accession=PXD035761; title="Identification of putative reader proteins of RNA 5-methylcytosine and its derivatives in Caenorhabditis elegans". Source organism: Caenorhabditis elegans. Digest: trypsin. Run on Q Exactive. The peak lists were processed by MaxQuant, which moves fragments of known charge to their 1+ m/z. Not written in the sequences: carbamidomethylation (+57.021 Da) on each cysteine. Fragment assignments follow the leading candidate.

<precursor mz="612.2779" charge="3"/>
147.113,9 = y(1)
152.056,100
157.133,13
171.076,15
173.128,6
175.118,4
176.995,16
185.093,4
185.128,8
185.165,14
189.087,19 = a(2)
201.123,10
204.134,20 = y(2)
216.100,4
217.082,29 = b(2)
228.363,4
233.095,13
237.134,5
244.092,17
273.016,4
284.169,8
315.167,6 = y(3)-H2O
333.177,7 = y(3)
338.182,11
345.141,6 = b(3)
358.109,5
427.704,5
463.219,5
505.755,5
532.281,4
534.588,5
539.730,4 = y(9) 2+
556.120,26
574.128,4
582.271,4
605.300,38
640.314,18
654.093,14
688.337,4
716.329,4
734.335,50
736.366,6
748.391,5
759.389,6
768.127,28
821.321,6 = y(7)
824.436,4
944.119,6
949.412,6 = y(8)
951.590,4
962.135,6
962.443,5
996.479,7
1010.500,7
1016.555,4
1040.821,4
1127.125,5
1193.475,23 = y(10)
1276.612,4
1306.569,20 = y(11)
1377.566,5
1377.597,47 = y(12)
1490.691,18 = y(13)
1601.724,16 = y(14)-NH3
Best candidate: TDQIALDEKEDEDEGK
Match confidence: 99%
Other candidates: nothing close
Share of listed intensity explained: 30%
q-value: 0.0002
Protein match: Peptidyl-prolyl cis-trans isomerase sig-7 (sig-7, G5EEW6)
Residues: 189-204
Protein's organism: Caenorhabditis elegans
Precursor neutral mass: 1833.812 Da
Stretches of unproven order: T1-D2, E10-D13